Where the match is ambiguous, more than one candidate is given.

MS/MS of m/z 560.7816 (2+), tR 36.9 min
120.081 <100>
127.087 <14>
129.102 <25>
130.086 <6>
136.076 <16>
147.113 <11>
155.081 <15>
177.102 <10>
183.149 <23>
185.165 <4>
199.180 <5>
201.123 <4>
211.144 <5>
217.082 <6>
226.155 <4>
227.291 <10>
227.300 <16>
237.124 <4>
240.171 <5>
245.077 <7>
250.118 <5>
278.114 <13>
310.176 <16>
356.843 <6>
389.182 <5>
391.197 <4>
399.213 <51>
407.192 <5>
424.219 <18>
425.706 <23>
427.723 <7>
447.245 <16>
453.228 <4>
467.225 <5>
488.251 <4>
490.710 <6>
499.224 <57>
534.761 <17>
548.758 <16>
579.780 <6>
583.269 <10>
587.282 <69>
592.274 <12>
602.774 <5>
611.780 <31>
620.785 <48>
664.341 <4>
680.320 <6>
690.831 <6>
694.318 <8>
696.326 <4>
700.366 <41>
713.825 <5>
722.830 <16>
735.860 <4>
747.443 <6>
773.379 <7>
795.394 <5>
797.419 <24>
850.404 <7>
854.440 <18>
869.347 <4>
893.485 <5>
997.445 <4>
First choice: DEEGAIVM[+15.9949]LK
Confidence in the match: very likely, 90%
PTMs: oxidation on M8; Molecular formula: C47H81N11O18S; Bond coverage: 3 of 9; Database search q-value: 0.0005; Protein: Spectrin beta chain, erythrocytic (SPTB, P11277); Protein positions: 1615-1624; Taxon: Homo sapiens; Precursor neutral mass: 1119.549 Da
Marked peaks:
120.081 <100> "unknown"
127.087 <14> "unknown"
129.102 <25> "y1-H2O"
130.086 <6> "y1-NH3"
136.076 <16> "unknown"
147.113 <11> "y1"
155.081 <15> "unknown"
177.102 <10> "unknown"
183.149 <23> "unknown"
185.165 <4> "unknown"
199.180 <5> "unknown"
201.123 <4> "unknown"
211.144 <5> "unknown"
217.082 <6> "a2"
226.155 <4> "unknown"
227.291 <10> "unknown"
227.300 <16> "unknown"
237.124 <4> "unknown"
240.171 <5> "unknown"
245.077 <7> "b2"
250.118 <5> "unknown"
278.114 <13> "unknown"
310.176 <16> "unknown"
356.843 <6> "unknown"
389.182 <5> "unknown"
391.197 <4> "unknown"
399.213 <51> "unknown"
407.192 <5> "unknown"
424.219 <18> "unknown"
425.706 <23> "unknown"
427.723 <7> "unknown"
447.245 <16> "unknown"
453.228 <4> "unknown"
467.225 <5> "unknown"
488.251 <4> "unknown"
490.710 <6> "unknown"
499.224 <57> "unknown"
534.761 <17> "unknown"
548.758 <16> "unknown"
579.780 <6> "unknown"
583.269 <10> "unknown"
587.282 <69> "unknown"
592.274 <12> "unknown"
602.774 <5> "unknown"
611.780 <31> "unknown"
620.785 <48> "unknown"
664.341 <4> "unknown"
680.320 <6> "unknown"
690.831 <6> "unknown"
694.318 <8> "unknown"
696.326 <4> "b7-H2O"
700.366 <41> "unknown"
713.825 <5> "unknown"
722.830 <16> "unknown"
735.860 <4> "unknown"
747.443 <6> "y7"
773.379 <7> "unknown"
795.394 <5> "unknown"
797.419 <24> "unknown"
850.404 <7> "unknown"
854.440 <18> "unknown"
869.347 <4> "unknown"
893.485 <5> "unknown"
997.445 <4> "unknown"
Probably co-isolated: KPDVSHGEM[+15.9949]VSGFGPIYNYK (4+, m/z 561.02): b2 at 226.155, y2 at 310.176, y3 at 424.219, y4 at 587.282, b6 at 664.341, y5 at 700.366, y6 at 797.419, b8 at 850.404, y7 at 854.440, b9 at 997.445

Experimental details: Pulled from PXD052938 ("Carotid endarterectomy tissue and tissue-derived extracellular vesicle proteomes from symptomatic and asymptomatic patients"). Sample organism: Homo sapiens. Cleaved with trypsin. MS2 spectra: HCD, acquired on Orbitrap Exploris 480.